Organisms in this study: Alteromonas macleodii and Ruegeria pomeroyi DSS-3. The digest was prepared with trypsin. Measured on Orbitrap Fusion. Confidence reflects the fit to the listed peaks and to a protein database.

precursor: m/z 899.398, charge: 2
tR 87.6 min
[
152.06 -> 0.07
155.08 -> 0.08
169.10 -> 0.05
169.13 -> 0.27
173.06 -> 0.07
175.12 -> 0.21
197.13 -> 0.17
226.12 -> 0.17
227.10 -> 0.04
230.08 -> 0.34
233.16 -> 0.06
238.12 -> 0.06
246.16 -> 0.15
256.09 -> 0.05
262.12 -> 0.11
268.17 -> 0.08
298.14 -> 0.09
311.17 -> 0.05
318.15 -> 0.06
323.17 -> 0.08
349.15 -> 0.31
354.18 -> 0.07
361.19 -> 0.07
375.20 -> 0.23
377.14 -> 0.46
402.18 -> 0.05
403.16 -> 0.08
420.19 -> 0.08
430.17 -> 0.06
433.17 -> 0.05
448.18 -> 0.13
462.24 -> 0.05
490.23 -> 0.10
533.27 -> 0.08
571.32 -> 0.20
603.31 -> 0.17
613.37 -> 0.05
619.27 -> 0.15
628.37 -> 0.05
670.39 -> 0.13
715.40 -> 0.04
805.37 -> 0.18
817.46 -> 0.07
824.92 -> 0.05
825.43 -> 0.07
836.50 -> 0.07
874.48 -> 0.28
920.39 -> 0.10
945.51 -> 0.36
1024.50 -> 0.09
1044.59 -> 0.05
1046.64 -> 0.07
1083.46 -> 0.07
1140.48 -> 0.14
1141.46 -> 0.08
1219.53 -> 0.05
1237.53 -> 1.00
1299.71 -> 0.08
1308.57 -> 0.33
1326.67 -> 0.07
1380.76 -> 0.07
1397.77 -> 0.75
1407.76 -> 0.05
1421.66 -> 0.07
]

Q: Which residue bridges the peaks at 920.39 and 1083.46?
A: With a residue mass of 163.06, tyrosine (Y) matches the gap of 163.07.

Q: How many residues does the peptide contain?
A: Residue count: 17.

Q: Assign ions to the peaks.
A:
175.12 → y1
246.16 → y2
375.20 → y3
603.31 → y5
805.37 → y7
920.39 → y8
1083.46 → y9
1140.48 → y10
1237.53 → y11
619.27 → y11^2+
1421.66 → y13
173.06 → b2
230.08 → b3
377.14 → b4
490.23 → b5
1308.57 → b13
1219.53 → y11-H2O
349.15 → a4
462.24 → a5
155.08 → int PG
169.10 → int AP
226.12 → int APG
262.12 → int GGF
318.15 → int PGY
433.17 → int PGYD

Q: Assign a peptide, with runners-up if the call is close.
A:
* DGGFIAPGYDSDLDEAR 99%
Another precursor seems to contribute: KQIIPAGQPLPPQPSANEISPEALAK [z=3] - y6 628.37, y7 715.40, b8 836.50, b10 1046.64